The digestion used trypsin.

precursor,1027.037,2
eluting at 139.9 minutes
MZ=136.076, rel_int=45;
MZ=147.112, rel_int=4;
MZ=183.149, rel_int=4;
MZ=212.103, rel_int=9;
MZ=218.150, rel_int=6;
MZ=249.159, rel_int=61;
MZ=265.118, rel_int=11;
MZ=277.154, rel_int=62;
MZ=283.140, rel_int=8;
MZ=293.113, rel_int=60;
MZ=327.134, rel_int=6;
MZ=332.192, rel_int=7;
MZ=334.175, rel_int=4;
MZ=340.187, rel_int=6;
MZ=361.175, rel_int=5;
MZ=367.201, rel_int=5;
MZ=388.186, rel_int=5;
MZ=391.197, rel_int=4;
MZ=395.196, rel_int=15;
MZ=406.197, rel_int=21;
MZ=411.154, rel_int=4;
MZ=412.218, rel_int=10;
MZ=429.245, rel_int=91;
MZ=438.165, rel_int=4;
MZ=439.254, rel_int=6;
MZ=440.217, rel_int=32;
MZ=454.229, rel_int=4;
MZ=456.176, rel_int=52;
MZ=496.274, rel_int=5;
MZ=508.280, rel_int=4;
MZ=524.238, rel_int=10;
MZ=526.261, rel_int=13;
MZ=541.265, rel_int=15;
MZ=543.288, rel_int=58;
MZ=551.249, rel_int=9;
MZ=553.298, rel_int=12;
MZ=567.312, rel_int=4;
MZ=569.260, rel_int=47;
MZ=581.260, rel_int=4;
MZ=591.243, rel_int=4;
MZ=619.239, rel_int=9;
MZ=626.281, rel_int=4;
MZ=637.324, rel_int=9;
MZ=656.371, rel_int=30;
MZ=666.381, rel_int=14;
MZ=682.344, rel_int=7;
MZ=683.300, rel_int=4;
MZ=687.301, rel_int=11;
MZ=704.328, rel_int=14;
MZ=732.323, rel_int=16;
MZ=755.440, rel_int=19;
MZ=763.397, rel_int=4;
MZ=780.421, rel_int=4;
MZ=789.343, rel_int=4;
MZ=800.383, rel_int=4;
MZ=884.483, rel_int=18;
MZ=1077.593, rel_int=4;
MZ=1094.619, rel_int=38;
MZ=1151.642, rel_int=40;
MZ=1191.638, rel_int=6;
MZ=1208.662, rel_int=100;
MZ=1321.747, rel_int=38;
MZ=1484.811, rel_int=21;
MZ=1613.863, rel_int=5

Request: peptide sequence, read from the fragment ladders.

The precursor m/z of 1027.037 at charge 2+ translates to a neutral mass of 2052.059 Da.

With water plus a proton (19.018) as the starting point, the y ladder from the C-terminus reads:
y1 147.112: +128.094 = K
y2 218.150: +71.038 = A
y3 332.192: +114.042 = N
y4 429.245: +97.053 = P
y5 543.288: +114.043 = N
y6 656.371: +113.083 = L/I
y7 755.440: +99.069 = V
y8 884.483: +129.043 = E
y10 1094.619: +210.136 = possibly L/I + P
y11 1151.642: +57.023 = G
y12 1208.662: +57.020 = G
y13 1321.747: +113.085 = L/I
y14 1484.811: +163.064 = Y
y15 1613.863: +129.052 = E
Last y ion to MH+: 439.20 = a gap, not read here

We read the b series from the N-terminus, starting from a proton (1.007):
b2 277.154: +276.147 = possibly L/I + Y
b3 440.217: +163.063 = Y
b4 569.260: +129.043 = E
b5 732.323: +163.063 = Y

These steps get as far as {276.147}YEYLGG{210.136}EVLNPNAK, leaving the gaps open. L stands for leucine or isoleucine, which have the same mass.

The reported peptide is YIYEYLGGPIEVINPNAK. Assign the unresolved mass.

276.147 = YI (calculated 276.147)
210.136 = PI (calculated 210.137)
The peptide's calculated mass is 2052.057 Da.

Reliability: 0.99
Marked peaks: 147.11 y1, 218.15 y2, 332.19 y3, 429.25 y4, 543.29 y5, 656.37 y6, 755.44 y7, 884.48 y8, 1094.62 y10, 1151.64 y11, 1208.66 y12, 1321.75 y13, 1484.81 y14, 1613.86 y15, 277.15 b2, 440.22 b3, 569.26 b4, 732.32 b5, 526.26 y5-NH3, 1077.59 y10-NH3, 1191.64 y12-NH3, 551.25 b4-H2O, 249.16 a2, 412.22 a3, 541.27 a4, 704.33 a5, 212.10 int NP, 265.12 int YE-CO, 283.14 int PNA, 293.11 int YE, 334.18 int YLG, 340.19 int PIE, 388.19 int IYE-H2O, 391.20 int YLGG, 406.20 int IYE, 438.17 int YEY-H2O, 439.25 int PIEV, 456.18 int YEY, 666.38 int PIEVIN, 136.08 imm. Y